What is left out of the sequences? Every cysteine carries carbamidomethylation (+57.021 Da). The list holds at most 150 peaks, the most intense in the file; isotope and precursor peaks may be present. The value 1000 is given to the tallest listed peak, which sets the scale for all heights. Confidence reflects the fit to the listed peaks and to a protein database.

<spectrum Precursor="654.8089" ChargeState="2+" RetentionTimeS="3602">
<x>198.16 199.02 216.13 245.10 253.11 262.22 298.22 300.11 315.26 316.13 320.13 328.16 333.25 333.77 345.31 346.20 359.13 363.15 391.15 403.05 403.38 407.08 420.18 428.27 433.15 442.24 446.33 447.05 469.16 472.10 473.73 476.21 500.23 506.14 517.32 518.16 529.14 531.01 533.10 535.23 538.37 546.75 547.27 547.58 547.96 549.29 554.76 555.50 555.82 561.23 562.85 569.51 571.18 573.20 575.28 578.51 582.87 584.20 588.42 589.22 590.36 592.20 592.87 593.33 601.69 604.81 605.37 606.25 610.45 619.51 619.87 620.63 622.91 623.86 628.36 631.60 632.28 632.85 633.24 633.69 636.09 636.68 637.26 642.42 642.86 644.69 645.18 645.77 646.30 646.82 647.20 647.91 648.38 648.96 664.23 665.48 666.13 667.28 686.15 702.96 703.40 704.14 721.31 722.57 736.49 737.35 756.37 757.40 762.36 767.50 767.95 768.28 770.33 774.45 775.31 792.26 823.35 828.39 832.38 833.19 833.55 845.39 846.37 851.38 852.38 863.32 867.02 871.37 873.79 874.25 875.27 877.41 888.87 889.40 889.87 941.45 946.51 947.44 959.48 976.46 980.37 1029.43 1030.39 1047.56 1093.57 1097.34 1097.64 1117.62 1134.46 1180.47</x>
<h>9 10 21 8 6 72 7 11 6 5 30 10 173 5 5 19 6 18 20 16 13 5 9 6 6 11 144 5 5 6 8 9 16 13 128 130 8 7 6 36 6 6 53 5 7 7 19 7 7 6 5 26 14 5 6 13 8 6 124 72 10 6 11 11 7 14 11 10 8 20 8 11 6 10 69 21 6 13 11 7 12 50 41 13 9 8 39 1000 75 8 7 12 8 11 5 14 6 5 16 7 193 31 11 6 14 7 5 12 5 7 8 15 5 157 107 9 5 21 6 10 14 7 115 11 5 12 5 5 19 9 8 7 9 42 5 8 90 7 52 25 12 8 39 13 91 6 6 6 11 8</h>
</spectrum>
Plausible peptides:
* QSFGDADAALASR, probability 0.99
Molecular formula: C54H85N17O21
Precursor error: -5.6 ppm
Share of listed intensity explained: 62%
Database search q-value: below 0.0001
Organism: Prymnesium parvum
Residues the ladder does not order: Q1-S2, S12-R13
Peak labels: 645.77 parent-H2O(2+), 703.40 y7, 333.25 y3, 774.45 y8, 446.33 y4, 518.16 b5-NH3, 517.32 y5, 588.42 y6, 846.37 b9-NH3, 1093.57 y11, 946.51 y10, 262.22 y2, 547.27 y11(2+), 959.48 b10-NH3, 889.40 y9, 1030.39 b11-NH3, 535.23 b5, 976.46 b10, 216.13 b2, 947.44 y10 13C

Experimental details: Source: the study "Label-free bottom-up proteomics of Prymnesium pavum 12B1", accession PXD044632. The sample is from Prymnesium parvum. The sample: strain: 12B1; material: lyophilized cell pellet; extract: tryptic peptides (urea/SDS lysate). The digest was prepared with trypsin. For these measurements the instrument was Orbitrap Fusion and fragmentation was done by CID. Fragment tolerance: 0.5 m/z.